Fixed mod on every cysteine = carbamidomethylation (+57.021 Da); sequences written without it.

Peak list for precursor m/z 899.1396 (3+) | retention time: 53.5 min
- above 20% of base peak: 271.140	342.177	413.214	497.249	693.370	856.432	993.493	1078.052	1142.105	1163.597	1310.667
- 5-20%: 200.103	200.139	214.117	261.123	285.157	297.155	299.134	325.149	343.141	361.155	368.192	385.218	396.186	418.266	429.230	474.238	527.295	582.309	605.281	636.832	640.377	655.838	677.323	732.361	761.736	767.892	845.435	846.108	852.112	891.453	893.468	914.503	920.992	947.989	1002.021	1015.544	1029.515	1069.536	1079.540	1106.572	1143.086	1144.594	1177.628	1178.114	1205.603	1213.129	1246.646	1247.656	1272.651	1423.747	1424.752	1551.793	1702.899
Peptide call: AAQAAKPYLTEQLFGLHYGANYLR (firm)
Modifications: none; Formula: C125H187N33O34; Monoisotopic mass: 2694.3918 Da; Precursor mass error: +1.9 ppm; Explained intensity: 76%; Backbone bonds with an ion: 16 of 23; Neutral mass: 2694.397 Da
Fragment ions:
internal-AQ: 200.10
internal-AK: 200.14
internal-PY: 261.12
b3: 271.14
b4-NH3: 325.15
b4: 342.18
a5: 385.22
b5-NH3: 396.19
b5: 413.21
y8(2+): 497.25
y10(2+): 582.31
b12(2+): 636.83
y11(2+): 655.84
y6: 693.37
internal-PYLTEQ: 732.36
y13-NH3(2+): 767.89
y7: 856.43
y15(2+): 891.45
parent-NH3(3+): 893.47
b9: 914.50
y16(2+): 947.99
y8: 993.49
b18(2+): 1002.02
b10: 1015.54
y17(2+): 1029.52
y18-NH3(2+): 1069.54
y18(2+): 1078.05
y9: 1106.57
y19(2+): 1142.11
b11: 1144.59
y10: 1163.60
y20(2+): 1177.63
y21(2+): 1213.13
b12: 1272.65
y11: 1310.67
y12: 1423.75
y12 M+1: 1424.75
y13: 1551.79
b16: 1702.90

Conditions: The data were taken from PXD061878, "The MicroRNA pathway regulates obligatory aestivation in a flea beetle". Species sampled: Psylliodes chrysocephalus. The sample: material: whole body, adult females (pool of 4). Cleavage enzyme: trypsin. Data were collected with HCD fragmentation on Q Exactive.